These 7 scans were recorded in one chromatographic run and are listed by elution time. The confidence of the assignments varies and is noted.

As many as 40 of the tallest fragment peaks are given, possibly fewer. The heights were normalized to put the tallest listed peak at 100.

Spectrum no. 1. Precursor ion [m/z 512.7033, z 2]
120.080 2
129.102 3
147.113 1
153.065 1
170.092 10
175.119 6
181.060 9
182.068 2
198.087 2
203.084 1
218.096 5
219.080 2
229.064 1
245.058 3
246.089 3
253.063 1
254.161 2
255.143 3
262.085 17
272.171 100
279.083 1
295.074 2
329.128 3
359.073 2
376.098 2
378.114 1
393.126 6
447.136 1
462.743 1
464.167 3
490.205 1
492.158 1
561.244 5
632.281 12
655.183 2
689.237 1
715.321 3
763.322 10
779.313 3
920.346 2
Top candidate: NM(ox)MAACDPR
Confidence: 90%
Next best: NMM(ox)AACDPR 10%
Positional isomers that this scan does not fully resolve.
Assigned peaks (first sequence): {"y2": 272.171, "b2": 262.085, "y6": 632.281, "y7": 763.322, "y1": 175.119, "b3": 393.126, "y5": 561.244, "y2-17": 255.143, "internal AAC": 246.089, "b2-17": 245.058, "b3-64": 329.128, "b4": 464.167, "b3-17": 376.098, "b2-64": 198.087, "y2-18": 254.161, "y4": 490.205, "b7-64": 689.237, "internal M(ox)M": 279.083, "internal MA": 203.084, "b4-17": 447.136}

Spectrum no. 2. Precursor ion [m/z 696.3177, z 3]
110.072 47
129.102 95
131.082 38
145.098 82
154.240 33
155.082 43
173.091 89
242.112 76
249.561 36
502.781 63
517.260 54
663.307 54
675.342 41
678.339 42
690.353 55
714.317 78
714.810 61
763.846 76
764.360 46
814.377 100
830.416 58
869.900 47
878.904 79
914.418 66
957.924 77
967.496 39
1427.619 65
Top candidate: ATSAETVESEN(deam)HEALSGPEK
Confidence: 85%
Next best: none found
Organism: Mus musculus
Assigned peaks: {"y15^2": 814.377, "y1-18": 129.102, "b2": 173.091, "a2": 145.098, "y16^2": 878.904, "y13^2": 714.317, "y18^2": 957.924, "b3-18": 242.112, "y14^2": 763.846, "y17^2": 914.418, "y13": 1427.619, "y8": 830.416, "y5": 517.260, "y16-18^2": 869.900, "imm. H": 110.072, "b2-18": 155.082, "y9": 967.496}

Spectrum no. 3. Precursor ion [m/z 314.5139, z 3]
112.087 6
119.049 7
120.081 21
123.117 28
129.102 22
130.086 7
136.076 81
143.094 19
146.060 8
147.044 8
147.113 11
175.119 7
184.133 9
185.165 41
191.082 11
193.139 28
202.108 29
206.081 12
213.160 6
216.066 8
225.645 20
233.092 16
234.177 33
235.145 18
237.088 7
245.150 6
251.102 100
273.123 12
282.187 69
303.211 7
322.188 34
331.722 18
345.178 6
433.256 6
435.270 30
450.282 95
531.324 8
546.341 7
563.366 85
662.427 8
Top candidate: DYVLFRK picked at isotope +1
Confidence: 99%
Next best: none found
Organism: Mus musculus
Assigned peaks: {"a2": 251.102, "y3": 450.282, "y4": 563.366, "imm. Y": 136.076, "y4^2": 282.187, "internal VL-28": 185.165, "y1-18": 129.102, "imm. F": 120.081, "y3^2": 225.645, "y5^2": 331.722, "y1": 147.113, "y4-17": 546.341, "y2": 303.211, "y1-17": 130.086, "y3-17": 433.256, "internal VL": 213.160, "imm. R-17": 112.087}

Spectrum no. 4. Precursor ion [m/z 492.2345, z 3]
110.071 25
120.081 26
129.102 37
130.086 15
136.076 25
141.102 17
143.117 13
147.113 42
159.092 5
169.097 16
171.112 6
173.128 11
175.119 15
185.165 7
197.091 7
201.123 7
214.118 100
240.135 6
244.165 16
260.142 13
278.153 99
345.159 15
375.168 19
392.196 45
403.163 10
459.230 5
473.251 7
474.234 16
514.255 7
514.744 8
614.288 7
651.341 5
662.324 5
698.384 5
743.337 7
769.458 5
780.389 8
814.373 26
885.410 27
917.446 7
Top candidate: DNSIQHEFS(fo)LTR
Confidence: 25%
Next best: DNSIQHEFSLT(fo)R 10%; ISSENSNPEQELK 10%
Assigned peaks (first sequence): {"imm. F": 120.081, "imm. H": 110.071, "y1": 175.119, "y8-17^2": 514.744, "y6": 780.389, "y8-18^2": 514.255, "y7": 917.446, "y5": 651.341, "y7^2": 459.230}

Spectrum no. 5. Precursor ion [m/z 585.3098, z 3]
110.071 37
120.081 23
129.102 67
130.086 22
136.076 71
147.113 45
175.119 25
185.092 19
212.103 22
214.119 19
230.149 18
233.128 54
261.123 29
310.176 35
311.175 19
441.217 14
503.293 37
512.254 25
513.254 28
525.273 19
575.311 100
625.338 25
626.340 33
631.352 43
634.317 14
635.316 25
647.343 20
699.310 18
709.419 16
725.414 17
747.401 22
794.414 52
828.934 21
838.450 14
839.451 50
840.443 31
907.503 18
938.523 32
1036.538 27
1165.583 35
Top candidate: PYVTKEELYQNLTR
Confidence: 99%
Next best: none found
Assigned peaks: {"imm. Y": 136.076, "a2": 233.128, "y6": 794.414, "y5": 631.352, "y4": 503.293, "y9": 1165.583, "b2": 261.123, "y8": 1036.538, "y1": 175.119, "y12^2": 747.401, "y13^2": 828.934, "y10^2": 647.343, "y7": 907.503}

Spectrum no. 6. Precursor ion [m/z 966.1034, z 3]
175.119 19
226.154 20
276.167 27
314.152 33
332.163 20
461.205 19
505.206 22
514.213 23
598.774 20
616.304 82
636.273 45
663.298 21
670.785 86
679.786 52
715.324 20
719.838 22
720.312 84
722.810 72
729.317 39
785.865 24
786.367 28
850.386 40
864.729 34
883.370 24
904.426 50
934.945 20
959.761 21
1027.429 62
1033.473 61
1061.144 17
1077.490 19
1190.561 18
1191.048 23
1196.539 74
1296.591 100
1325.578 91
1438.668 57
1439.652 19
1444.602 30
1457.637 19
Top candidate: RDHC(cam)QWGSPFSVIEYEC(cam)KPNETR picked at isotope +1
Confidence: 99%
Next best: none found
Assigned peaks: {"y10": 1325.578, "b11-18^2": 670.785, "b12-18^2": 720.312, "y5": 616.304, "y9": 1196.539, "b8": 1027.429, "y8": 1033.473, "y11": 1438.668, "b11^2": 679.786, "y7": 904.426, "b10^2": 636.273, "b14^2": 850.386, "b12^2": 729.317, "internal SPF-18": 314.152, "b13^2 iso1": 786.367, "y2": 276.167, "b13^2": 785.865, "b6": 883.370, "b8^2": 514.213, "y11^2": 719.838, "b8-18^2": 505.206, "prec-18^3": 959.761, "y10^2": 663.298, "internal SPF": 332.163, "y15^2": 934.945, "y9^2": 598.774, "internal KP": 226.154, "y1": 175.119, "b12": 1457.637}

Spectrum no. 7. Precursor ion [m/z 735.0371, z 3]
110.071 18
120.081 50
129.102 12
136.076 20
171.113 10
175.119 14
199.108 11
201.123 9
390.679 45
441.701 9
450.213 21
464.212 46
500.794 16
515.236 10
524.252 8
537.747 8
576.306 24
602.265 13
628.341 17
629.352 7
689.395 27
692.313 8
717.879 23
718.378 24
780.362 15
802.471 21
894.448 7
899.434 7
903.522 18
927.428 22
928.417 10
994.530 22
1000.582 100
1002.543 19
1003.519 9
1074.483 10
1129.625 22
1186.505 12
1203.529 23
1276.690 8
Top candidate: (carb)-RHQSGGNFFEPTLLSNVTR
Confidence: 75%
Next best: none found
Assigned peaks: {"y9": 1000.582, "imm. F": 120.081, "b8^2": 464.212, "b7^2": 390.679, "y6": 689.395, "y5": 576.306, "b10": 1203.529, "y10": 1129.625, "b8": 927.428, "y7": 802.471, "y8": 903.522, "imm. H": 110.071, "y9^2": 500.794, "b7": 780.362, "y1": 175.119, "b10^2": 602.265, "b10-17": 1186.505, "internal PT": 199.108, "internal PT-28": 171.113, "b9": 1074.483, "internal LS": 201.123, "b9^2": 537.747, "b12-18^2": 692.313, "y11": 1276.690}

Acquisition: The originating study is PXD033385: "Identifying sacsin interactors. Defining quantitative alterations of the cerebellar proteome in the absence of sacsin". Species in the dataset: Homo sapiens and Mus musculus. Recorded for this sample: strain: C57BL/6; material: cerebellum; genotype: Sacs knockout; extract: whole tissue lysate (8 M urea); method: Orbitrap Exploris 480. Digestion of the proteins employed trypsin. Fragment ions were generated by HCD.